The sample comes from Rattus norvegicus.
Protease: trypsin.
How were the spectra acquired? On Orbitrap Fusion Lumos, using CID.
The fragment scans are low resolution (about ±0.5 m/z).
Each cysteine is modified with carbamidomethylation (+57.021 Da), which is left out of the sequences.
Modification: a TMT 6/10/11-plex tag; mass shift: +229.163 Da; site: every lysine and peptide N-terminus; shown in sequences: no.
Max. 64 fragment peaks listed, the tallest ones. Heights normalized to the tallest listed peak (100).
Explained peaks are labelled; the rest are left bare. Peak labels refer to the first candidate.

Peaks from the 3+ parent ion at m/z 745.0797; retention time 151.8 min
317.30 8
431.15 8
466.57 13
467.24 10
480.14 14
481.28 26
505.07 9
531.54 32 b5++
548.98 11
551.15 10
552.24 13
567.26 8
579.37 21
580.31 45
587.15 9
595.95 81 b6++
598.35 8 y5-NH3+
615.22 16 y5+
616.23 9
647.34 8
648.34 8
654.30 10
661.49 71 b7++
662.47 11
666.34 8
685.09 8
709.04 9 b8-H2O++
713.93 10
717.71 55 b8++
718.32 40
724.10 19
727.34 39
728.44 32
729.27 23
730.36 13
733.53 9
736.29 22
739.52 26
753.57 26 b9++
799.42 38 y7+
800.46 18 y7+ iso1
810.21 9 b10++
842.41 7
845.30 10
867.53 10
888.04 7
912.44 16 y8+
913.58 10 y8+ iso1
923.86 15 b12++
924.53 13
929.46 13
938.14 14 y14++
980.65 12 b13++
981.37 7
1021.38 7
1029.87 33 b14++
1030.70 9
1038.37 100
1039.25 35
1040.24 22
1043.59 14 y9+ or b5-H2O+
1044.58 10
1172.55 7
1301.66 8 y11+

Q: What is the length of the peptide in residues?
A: 15 residues.

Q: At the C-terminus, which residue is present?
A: The residue is arginine (R).

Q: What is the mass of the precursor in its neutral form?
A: Taking the proton mass 1.00728 off the m/z and then multiplying by 3 gives 2232.217 Da.

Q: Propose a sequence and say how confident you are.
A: EKSEEEMLAINNIVR
Probability correct: 99%
Could also be: none

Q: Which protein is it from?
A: Pyrethroid hydrolase Ces2e (Ces2e, G3V7J5), residues 303 to 317.

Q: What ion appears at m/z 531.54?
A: The ion observed at m/z 531.54 is b5++. It represents the first 5 residues (EKSEE), charge 2+.